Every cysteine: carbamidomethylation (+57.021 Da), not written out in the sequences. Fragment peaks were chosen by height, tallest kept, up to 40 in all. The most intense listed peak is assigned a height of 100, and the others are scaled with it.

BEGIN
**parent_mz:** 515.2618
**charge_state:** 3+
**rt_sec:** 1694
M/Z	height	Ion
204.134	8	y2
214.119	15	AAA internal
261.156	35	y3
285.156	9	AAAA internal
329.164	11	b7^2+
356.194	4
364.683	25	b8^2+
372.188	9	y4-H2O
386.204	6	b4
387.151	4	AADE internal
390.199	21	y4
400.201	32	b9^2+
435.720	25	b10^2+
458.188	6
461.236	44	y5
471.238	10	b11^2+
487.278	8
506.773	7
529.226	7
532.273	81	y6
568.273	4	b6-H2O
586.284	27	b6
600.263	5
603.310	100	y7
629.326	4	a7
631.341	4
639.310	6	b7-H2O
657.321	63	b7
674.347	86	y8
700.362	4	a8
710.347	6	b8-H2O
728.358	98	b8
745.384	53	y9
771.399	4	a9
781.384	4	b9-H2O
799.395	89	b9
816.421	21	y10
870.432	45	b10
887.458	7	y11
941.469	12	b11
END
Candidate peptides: {"KAADEAAAAAAAAAEGGK": 0.99}
Modified residues: none; Elemental formula: C63H106N20O25; Monoisotopic mass: 1542.7638 Da; Precursor mass error: -0.1 ppm; Matched intensity: 96%; Backbone bonds with an ion: 12 of 17; Species: Chaetomium thermophilum

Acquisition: organism=Thermochaetoides thermophila. Enzymatic digestion was performed using trypsin. Mass spectrometer: Orbitrap Fusion Lumos. Fragmentation method: HCD.